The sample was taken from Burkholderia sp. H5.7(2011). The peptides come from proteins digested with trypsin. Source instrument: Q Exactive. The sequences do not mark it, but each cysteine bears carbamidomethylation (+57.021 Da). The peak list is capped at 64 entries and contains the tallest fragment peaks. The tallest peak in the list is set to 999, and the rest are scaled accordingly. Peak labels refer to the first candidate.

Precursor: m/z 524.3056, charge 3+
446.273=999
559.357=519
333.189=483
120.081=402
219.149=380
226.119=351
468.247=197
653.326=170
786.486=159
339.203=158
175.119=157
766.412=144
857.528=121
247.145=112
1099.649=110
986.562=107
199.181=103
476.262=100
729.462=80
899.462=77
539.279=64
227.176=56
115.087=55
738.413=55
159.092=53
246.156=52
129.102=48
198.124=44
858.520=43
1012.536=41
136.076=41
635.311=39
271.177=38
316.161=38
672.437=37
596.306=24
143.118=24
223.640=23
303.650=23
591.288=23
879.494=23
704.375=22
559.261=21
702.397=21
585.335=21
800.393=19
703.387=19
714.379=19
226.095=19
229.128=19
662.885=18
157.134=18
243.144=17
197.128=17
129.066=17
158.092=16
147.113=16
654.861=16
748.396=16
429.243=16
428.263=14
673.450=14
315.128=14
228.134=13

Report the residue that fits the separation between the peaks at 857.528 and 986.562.
Gap: 129.034 | Match: glutamate (E) | Residue mass: 129.043

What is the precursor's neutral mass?
By the relation M = (m/z − 1.00728) × 3, M is 1569.895 Da.

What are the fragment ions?
120.081 imm(F); 129.066 internal AG; 158.092 y1-NH3; 175.119 y1; 197.128 internal VP; 198.124 internal PQ-CO; 199.181 internal LI-CO; 219.149 a2; 223.640 y4^2; 226.119 internal PQ; 227.176 internal LI; 228.134 internal GGL; 229.128 y2-NH3; 246.156 y2; 247.145 b2; 271.177 y5-H2O^2; 315.128 internal EAGG; 316.161 y3-NH3; 333.189 y3; 339.203 internal PQL; 428.263 y4-H2O; 429.243 y4-NH3; 446.273 y4; 468.247 internal PQLE; 539.279 internal PQLEA; 559.357 y5; 585.335 b5; 596.306 internal PQLEAG; 662.885 y13^2; 672.437 y6; 714.379 b6; 729.462 y7; 786.486 y8; 857.528 y9; 899.462 b9; 986.562 y10; 1012.536 b10; 1099.649 y11

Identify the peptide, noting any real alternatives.
FVPQLEAGGLIISAR [near certain, 99%]